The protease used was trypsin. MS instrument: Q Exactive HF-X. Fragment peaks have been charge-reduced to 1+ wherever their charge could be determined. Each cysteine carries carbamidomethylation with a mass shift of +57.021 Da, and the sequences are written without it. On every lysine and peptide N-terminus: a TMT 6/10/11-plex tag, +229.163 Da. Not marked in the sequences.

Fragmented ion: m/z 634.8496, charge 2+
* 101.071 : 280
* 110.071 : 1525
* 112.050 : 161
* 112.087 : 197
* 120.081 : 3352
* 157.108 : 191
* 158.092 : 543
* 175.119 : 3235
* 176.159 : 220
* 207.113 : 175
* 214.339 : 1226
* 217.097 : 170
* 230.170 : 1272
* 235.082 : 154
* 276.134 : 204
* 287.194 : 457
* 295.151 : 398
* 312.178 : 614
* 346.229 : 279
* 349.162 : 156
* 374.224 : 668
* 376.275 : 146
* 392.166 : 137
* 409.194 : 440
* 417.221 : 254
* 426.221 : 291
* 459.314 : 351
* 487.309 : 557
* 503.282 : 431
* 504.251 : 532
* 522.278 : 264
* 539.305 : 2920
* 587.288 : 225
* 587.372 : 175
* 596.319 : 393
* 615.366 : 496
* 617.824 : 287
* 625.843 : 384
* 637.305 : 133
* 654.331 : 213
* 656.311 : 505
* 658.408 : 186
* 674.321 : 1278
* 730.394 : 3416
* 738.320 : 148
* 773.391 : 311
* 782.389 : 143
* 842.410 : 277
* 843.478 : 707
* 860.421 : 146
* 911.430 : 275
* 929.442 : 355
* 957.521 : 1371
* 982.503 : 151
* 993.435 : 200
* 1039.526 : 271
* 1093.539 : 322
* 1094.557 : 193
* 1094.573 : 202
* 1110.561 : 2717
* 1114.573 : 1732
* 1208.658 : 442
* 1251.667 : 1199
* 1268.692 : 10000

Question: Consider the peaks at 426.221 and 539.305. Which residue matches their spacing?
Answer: Subtraction gives 113.084, which matches the residue mass of leucine or isoleucine (L/I) (113.084).

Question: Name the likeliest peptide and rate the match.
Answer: GSIQDINHR
Conf.: near certain

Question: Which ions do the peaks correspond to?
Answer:
175.12: y1
312.18: y2
426.22: y3
539.31: y4
654.33: y5
782.39: y6
982.50: y8
287.19: b1
374.22: b2
487.31: b3
615.37: b4
730.39: b5
843.48: b6
957.52: b7
1094.57: b8
157.11: y1-H2O
158.09: y1-NH3
295.15: y2-NH3
409.19: y3-NH3
522.28: y4-NH3
637.31: y5-NH3
346.23: a2
459.31: a3
587.37: a4
625.84: parent-H2O 2+
1268.69: parent
101.07: imm. Q
110.07: imm. H
112.09: imm. R-NH3
230.17: whole tag

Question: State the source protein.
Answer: Interleukin-36 alpha (IL36A, Q9UHA7), residues 13 to 21.

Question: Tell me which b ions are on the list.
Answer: b1, b2, b3, b4, b5, b6, b7 and b8.

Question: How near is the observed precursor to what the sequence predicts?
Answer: m/z (calc) = 634.8491; error = +0.8 ppm.